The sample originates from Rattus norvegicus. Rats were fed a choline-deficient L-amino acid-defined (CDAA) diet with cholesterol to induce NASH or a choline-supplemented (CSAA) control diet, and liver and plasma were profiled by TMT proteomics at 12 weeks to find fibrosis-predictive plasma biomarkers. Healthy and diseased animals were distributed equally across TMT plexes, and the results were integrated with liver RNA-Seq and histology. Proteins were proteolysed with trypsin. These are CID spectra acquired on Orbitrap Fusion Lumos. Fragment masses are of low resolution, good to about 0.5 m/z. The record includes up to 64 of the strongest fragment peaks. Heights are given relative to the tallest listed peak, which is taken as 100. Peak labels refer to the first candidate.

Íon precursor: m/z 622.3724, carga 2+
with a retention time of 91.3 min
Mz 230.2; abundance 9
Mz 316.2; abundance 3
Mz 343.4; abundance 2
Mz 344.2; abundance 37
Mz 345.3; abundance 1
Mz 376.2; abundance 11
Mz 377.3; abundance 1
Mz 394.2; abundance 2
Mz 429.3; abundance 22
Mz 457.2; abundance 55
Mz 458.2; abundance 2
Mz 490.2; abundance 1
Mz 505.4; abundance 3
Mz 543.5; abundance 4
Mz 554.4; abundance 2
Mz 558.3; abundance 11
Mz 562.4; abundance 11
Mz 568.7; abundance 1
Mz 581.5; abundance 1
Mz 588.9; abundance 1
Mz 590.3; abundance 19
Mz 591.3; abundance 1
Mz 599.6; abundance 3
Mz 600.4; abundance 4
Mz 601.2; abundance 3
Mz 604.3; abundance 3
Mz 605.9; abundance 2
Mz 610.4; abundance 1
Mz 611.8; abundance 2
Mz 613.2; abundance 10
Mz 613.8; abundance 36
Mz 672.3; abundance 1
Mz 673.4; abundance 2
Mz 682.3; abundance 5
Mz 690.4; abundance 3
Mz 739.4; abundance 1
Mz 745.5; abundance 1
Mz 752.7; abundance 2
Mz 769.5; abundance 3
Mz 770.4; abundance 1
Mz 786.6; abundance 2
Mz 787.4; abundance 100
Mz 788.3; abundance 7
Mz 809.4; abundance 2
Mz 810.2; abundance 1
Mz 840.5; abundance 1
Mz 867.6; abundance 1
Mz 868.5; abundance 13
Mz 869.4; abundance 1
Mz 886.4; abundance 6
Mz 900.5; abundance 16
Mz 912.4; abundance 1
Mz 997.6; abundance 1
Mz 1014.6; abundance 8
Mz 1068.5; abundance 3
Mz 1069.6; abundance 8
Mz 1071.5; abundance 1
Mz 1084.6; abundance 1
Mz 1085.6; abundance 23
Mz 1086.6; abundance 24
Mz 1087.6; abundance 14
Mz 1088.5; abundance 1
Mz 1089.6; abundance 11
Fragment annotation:
ion	m/z
y5+	787.4
b2+	457.2
b1+	344.2
a2+	429.3
y6+	900.5
b6+	868.5
y1+	376.2
y3+	562.4
precursor-H2O++	613.2
y5+ iso1	788.3
b4+	682.3
y4+	690.4
a1+	316.2
y5-H2O+	769.5
y2+	505.4
b2+ iso1	458.2
b3+	554.4
y1+ iso1	377.3
b6+ iso1	869.4
Assignment: [TMT6plex]-NLPQGEK[TMT6plex]
Chance of being right: 99%
Modified residues: a TMT 6/10/11-plex tag on the N-terminus and a TMT 6/10/11-plex tag on K7
Formula: C49[13C]8H96N12[15N]2O16
Theoretical neutral mass: 1242.7338 Da
Error: -2.8 ppm
Intensity explained: 58%
Bond coverage: 6 of 6
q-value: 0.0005
Cleavage: one end was not made by the enzyme